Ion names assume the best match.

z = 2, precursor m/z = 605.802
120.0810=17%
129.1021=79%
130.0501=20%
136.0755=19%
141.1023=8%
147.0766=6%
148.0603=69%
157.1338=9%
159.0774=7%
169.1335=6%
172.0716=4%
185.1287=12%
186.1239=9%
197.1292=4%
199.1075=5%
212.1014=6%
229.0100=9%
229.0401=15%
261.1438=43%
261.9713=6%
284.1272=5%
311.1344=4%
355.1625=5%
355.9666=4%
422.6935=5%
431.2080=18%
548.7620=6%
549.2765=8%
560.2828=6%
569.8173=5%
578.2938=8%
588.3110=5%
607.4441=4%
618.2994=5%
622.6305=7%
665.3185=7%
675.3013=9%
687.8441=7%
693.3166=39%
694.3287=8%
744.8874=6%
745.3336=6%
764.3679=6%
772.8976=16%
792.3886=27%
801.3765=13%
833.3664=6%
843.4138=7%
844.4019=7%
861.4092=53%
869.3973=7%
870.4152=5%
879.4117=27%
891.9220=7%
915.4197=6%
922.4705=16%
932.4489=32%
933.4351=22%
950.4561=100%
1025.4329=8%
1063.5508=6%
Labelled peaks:
Imm-F	120.0810
y1-H2O	130.0501
y1	148.0603
internal AI-CO	157.1338
internal SA	159.0774
internal AI	185.1287
y2	261.1438
b8-H2O²⁺	431.2080
b5-H2O	560.2828
b5	578.2938
b6-H2O	675.3013
b6	693.3166
b7	792.3886
b8-H2O	861.4092
b8	879.4117
b9-H2O	932.4489
b9-NH3	933.4351
b9	950.4561
b10	1063.5508
Potential peptides:
- KFNTSDVSAIE, probability 99%
Modifications: none
Elemental formula: C52H83N13O20
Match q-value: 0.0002
From protein: Hexokinase-1 (HK1, P19367)
Protein positions: 333-343
Taxon: Homo sapiens
Residues the ladder does not order: K1-S5

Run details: The sample was taken from Homo sapiens. Protein digestion was performed with Lys-N. Run on Orbitrap Eclipse, fragmented with HCD.